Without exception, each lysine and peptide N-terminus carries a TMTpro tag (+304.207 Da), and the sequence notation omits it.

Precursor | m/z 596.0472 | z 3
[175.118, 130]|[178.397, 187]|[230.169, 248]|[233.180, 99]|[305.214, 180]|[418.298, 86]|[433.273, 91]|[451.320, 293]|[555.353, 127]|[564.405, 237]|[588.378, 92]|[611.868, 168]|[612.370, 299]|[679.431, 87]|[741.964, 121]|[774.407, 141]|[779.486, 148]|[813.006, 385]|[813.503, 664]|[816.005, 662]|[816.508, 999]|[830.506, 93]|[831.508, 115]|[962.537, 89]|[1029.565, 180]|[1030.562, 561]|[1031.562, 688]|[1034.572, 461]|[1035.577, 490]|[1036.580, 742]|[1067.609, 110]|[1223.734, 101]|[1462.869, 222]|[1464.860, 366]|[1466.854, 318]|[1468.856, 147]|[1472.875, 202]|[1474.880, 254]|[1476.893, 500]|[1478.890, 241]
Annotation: tag ion = 305.214, b1 = 433.273, y1 = 451.320, y2 = 564.405, b5++ = 611.868, y3 = 679.431
Possible identities:
- QKLEDLK, probability 0.60
- QKIEDLK, probability 0.30
I/L variants: identical fragment masses.
Neutral mass: 1785.120 Da

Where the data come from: The origin of the sample is Saccharomyces cerevisiae. Recorded for this sample: strain: W303; material: cells; genotype: wild type; medium: YEPD (yeast extract, peptone, glucose); method: TMT isobaric labelling. The enzyme used for digestion was trypsin. Fragmentation mode: HCD.